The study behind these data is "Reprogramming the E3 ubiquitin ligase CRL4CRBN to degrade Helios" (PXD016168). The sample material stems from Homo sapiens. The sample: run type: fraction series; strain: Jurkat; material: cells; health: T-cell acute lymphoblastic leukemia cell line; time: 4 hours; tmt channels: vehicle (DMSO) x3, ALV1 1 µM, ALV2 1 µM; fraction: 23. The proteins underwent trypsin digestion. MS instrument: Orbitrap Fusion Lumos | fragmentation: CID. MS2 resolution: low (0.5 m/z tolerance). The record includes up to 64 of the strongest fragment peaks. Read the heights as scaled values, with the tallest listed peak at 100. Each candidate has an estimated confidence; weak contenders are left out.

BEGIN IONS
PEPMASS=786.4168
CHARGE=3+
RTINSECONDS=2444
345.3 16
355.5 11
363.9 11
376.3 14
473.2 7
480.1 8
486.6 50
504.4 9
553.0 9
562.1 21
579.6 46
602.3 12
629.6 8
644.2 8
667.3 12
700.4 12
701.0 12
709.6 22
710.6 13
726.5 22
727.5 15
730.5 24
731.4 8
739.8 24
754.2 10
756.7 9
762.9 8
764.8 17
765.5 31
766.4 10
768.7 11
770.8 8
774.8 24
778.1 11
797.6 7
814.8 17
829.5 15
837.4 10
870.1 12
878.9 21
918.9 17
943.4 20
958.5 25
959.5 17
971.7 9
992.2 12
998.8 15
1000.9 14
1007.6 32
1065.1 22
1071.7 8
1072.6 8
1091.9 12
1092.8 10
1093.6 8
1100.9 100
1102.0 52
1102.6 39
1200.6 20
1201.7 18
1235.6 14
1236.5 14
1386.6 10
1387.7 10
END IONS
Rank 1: (tmt)-DQEQVELEGESSAPPRK(tmt) - near certain
Molecular formula: C94[13C]8H167N25[15N]2O36
Calculated monoisotopic mass: 2356.2276 Da
Precursor error: +0.4 ppm
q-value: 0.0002
Protein's organism: Homo sapiens
Observed mass: 2356.229 Da
Residues whose order the peaks leave open: P14-R16
Matched peaks: 345.3 -> b1, 363.9 -> y4(2+), 376.3 -> y1, 473.2 -> b2, 486.6 -> y7(2+), 579.6 -> y9(2+), 602.3 -> b3, 644.2 -> y10(2+), 700.4 -> y11(2+), 726.5 -> y4, 730.5 -> b4, 731.4 -> b4 13C, 797.6 -> y5, 814.8 -> y13(2+), 829.5 -> b5, 878.9 -> y14(2+), 943.4 -> y15(2+), 958.5 -> b6, 959.5 -> b6 13C, 971.7 -> y7, 1071.7 -> b7, 1100.9 -> y8, 1102.0 -> y8 13C, 1200.6 -> b8, 1201.7 -> b8 13C, 1386.6 -> b10, 1387.7 -> b10 13C